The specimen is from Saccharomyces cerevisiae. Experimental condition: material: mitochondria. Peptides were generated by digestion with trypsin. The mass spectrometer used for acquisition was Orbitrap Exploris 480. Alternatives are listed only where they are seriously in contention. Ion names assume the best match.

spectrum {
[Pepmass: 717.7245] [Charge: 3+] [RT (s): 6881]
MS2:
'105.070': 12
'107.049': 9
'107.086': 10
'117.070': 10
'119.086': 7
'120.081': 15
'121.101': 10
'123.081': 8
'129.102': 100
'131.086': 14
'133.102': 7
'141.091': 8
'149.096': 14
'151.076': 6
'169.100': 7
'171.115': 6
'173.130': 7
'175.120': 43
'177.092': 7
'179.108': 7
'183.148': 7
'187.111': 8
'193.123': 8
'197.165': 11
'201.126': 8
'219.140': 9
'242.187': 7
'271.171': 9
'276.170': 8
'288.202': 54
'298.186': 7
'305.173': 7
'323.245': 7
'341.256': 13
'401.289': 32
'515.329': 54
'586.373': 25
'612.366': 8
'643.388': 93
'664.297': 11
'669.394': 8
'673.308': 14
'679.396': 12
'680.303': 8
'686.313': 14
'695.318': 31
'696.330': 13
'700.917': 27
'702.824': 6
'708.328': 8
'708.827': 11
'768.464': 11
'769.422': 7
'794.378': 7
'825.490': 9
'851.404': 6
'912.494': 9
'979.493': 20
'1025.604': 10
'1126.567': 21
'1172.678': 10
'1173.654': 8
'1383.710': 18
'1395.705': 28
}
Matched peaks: immonium F 120.081, internal-VA 171.115, y(1) 175.120, b(2) 242.187, internal-FK 276.170, y(2) 288.202, b(3)-H2O 323.245, b(3) 341.256, y(3) 401.289, y(4) 515.329, y(5) 586.373, b(6) 612.366, y(6) 643.388, b(7) 669.394, b(14)++ 679.396, b(8) 768.464, y(7) 794.378, b(9) 825.490, y(8) 851.404, y(9) 979.493, b(11) 1025.604, y(10) 1126.567, b(12) 1172.678, y(13) 1383.710
Peptide call: KIVAAEGVGSLFKGC[Trioxidation]GANILR
Certainty: highly likely
Formula: C93H159N27O29S
Calculated mass: 2150.1518 Da
Taxon: Saccharomyces cerevisiae
Order taken from the database: K1-I2, A4-E6, S10-L11